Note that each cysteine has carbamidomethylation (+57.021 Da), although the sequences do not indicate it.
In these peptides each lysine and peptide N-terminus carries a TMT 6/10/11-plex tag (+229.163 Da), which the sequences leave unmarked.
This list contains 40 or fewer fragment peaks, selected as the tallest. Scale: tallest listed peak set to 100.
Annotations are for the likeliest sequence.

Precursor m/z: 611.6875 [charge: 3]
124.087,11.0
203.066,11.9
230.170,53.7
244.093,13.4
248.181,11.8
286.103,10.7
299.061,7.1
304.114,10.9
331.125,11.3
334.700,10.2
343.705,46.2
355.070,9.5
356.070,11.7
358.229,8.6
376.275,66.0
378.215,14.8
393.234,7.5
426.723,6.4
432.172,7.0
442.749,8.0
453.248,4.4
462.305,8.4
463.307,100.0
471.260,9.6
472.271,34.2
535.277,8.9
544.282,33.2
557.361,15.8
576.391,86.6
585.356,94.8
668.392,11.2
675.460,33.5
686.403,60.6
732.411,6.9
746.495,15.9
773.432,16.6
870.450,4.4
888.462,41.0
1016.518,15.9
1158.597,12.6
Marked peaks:
- 376.275: y1
- 463.307: y2
- 576.391: y3
- 675.460: y4
- 746.495: y5
- 358.229: b1
- 472.271: b3
- 585.356: b4
- 686.403: b5
- 773.432: b6
- 888.462: b7
- 1016.518: b8
- 1158.597: b10
- 668.392: b5-H2O
- 870.450: b7-H2O
- 557.361: a4
- 203.066: internal-SD
- 244.093: internal-DQ
- 286.103: internal-TSD-H2O
- 304.114: internal-TSD
- 331.125: internal-SDQ
- 432.172: internal-TSDQ
- 230.170: tag ion
Leading candidate: QGGITSDQAAVISK [0.99]
Mods: only the fixed ones
Molecular formula: C73[13C]8H139N19[15N]2O26
Precursor error: -0.1 ppm
Bonds covered: 12 of 13
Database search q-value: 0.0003
Protein's organism: Homo sapiens
Neutral mass: 1832.041 Da
Order taken from the database: none

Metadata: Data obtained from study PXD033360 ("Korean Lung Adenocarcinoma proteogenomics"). This one is from Homo sapiens. Enzymatic digestion was performed using trypsin. Instrument = Q Exactive; fragmentation = HCD.